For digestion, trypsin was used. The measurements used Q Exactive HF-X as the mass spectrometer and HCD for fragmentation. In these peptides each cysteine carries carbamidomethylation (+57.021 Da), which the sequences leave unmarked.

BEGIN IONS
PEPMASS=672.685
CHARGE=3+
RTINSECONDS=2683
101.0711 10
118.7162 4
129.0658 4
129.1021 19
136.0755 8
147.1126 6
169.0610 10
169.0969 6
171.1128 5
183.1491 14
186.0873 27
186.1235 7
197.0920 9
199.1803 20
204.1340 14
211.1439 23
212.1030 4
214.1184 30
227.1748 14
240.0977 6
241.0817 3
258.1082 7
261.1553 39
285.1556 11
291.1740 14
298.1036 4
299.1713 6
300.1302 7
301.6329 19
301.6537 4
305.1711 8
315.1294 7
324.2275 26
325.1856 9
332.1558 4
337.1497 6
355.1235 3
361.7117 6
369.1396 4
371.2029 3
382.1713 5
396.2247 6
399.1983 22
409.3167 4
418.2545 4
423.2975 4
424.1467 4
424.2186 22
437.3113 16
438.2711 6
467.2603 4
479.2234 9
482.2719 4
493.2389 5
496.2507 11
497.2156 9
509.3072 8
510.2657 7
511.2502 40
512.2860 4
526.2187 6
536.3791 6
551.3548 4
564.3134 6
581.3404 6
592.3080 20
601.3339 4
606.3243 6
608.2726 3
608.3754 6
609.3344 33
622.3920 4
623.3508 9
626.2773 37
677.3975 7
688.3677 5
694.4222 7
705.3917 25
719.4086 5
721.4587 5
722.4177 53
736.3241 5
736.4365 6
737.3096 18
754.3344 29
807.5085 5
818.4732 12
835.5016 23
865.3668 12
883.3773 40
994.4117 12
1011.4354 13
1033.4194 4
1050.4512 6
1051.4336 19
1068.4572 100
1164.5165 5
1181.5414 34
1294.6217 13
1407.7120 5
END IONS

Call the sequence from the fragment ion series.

Given a precursor m/z of 672.685 and a charge of 3+, the neutral mass equals 2015.033 Da.

From a start of water plus a proton (19.018), the y ions read from the C-terminal end:
y1 147.1126: +128.0948 = K
y2 204.1340: +57.0214 = G
y3 261.1553: +57.0213 = G
y4 424.2186: +163.0633 = Y
y5 511.2502: +87.0316 = S
y6 626.2773: +115.0271 = D
y7 754.3344: +128.0571 = Q
y8 883.3773: +129.0429 = E
y9 1011.4354: +128.0581 = Q
y10 1068.4572: +57.0218 = G
y11 1181.5414: +113.0842 = L/I
y12 1294.6217: +113.0803 = L/I
y13 1407.7120: +113.0903 = L/I
From the last y ion up to MH+: 608.33 = a gap (residues unknown)

We read the b series from the N-terminus, starting from a proton (1.007):
b2 214.1184: +213.1111 = perhaps G + R, or N + V (order unknown)
b3 285.1556: +71.0372 = A
b4 399.1983: +114.0427 = N
b5 496.2507: +97.0524 = P
b6 609.3344: +113.0837 = L/I
b7 722.4177: +113.0833 = L/I
b8 835.5016: +113.0839 = L/I

Sequence with mass gaps: (213.1111 Da)ANPLLLLGQEQDSYGGK. Leu and Ile weigh the same, so both are written L.

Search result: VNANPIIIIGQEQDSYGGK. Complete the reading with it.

VN accounts for the 213.1111 gap (calc. 213.111).
The whole peptide comes to 2015.032 Da, against 2015.033 measured.

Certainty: 99%
Explained peaks: imm. Q = 101.0711, y1-18 = 129.1021, imm. Y = 136.0755, y1 = 147.1126, int. IG = 171.1128, int. PI-28 = 183.1491, int. NA = 186.0873, a2 = 186.1235, b2-17 = 197.0920, int. II-28 = 199.1803, y2 = 204.1340, int. PI = 211.1439, int. NP = 212.1030, b2 = 214.1184, int. II = 227.1748, int. QE-18 = 240.0977, int. QE = 258.1082, y3 = 261.1553, b3 = 285.1556, int. IGQ = 299.1713, int. NAN = 300.1302, int. GQE = 315.1294, int. PII = 324.2275, int. NPI = 325.1856, a4 = 371.2029, b4-17 = 382.1713, int. ANPI = 396.2247, b4 = 399.1983, y4 = 424.2186, int. PIII = 437.3113, int. NPII = 438.2711, b5-17 = 479.2234, y5-18 = 493.2389, b5 = 496.2507, y9-18(2+) = 497.2156, y5 = 511.2502, y10-17(2+) = 526.2187, a6 = 581.3404, b6-17 = 592.3080, y6-18 = 608.2726, b6 = 609.3344, y6 = 626.2773, a7 = 694.4222, b7-17 = 705.3917, b7 = 722.4177, y7-18 = 736.3241, y7-17 = 737.3096, y7 = 754.3344, a8 = 807.5085, b8-17 = 818.4732, b8 = 835.5016, y8-18 = 865.3668, y8 = 883.3773, y9-17 = 994.4117, y9 = 1011.4354, y10-18 = 1050.4512, y10-17 = 1051.4336, y10 = 1068.4572, y11-17 = 1164.5165, y11 = 1181.5414, y12 = 1294.6217, y13 = 1407.7120